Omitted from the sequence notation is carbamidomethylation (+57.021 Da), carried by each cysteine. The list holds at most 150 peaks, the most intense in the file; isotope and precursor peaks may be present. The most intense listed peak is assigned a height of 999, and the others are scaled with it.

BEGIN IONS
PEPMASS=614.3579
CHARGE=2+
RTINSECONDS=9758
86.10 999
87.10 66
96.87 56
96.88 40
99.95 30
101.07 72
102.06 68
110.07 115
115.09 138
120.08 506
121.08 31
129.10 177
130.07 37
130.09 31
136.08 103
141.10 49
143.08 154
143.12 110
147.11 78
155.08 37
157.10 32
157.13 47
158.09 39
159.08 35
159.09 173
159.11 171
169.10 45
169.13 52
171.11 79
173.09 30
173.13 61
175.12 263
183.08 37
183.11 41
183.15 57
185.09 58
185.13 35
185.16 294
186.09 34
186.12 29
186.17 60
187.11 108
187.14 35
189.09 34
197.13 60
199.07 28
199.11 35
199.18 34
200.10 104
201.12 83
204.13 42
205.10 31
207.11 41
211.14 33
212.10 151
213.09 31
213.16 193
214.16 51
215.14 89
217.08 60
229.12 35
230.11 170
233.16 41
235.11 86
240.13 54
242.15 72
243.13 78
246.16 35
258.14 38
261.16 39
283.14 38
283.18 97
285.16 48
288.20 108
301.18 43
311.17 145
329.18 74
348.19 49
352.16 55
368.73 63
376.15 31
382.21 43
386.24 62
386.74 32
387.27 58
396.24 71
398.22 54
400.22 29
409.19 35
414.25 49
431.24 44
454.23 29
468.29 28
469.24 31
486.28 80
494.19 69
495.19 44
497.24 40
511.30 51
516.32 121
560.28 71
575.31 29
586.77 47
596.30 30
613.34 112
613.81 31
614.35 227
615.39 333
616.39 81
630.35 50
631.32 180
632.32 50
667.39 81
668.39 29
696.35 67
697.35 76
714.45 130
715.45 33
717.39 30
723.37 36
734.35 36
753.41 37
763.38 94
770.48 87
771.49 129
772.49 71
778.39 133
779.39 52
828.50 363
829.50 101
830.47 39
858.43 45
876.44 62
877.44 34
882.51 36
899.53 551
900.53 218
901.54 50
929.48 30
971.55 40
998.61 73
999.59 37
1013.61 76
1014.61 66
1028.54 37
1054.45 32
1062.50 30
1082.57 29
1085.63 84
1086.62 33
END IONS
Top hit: AASVANVVEVLR [0.99]
Molecular formula: C53H94N16O17
Intensity explained: 35%
Bonds covered: 9 of 11
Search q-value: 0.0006
Matched peaks:
* 86.10 = L/I immonium
* 87.10 = L/I immonium isotope
* 102.06 = E immonium
* 115.09 = a2
* 143.08 = b2
* 158.09 = y1-NH3
* 175.12 = y1
* 212.10 = b3-H2O
* 230.11 = b3
* 240.13 = internal-ASV-H2O
* 258.14 = internal-ASV
* 285.16 = internal-VAN
* 288.20 = y2
* 311.17 = b4-H2O
* 329.18 = b4
* 382.21 = b5-H2O
* 387.27 = y3
* 400.22 = b5
* 497.24 = b6-NH3
* 516.32 = y4
* 596.30 = b7-NH3
* 714.45 = y6
* 715.45 = y6 isotope
* 828.50 = y7
* 829.50 = y7 isotope
* 882.51 = y8-NH3
* 899.53 = y8
* 900.53 = y8 isotope
* 901.54 = y8 2nd isotope
* 998.61 = y9
* 1085.63 = y10

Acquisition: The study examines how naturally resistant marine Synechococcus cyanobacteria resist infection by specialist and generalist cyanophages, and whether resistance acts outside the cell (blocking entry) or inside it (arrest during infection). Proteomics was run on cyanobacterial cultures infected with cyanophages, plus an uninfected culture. Sample details: organism: Synechococcus; treatment: cyanophage infection. Enzyme used for proteolysis: trypsin. Which instrument and fragmentation? Q Exactive and HCD.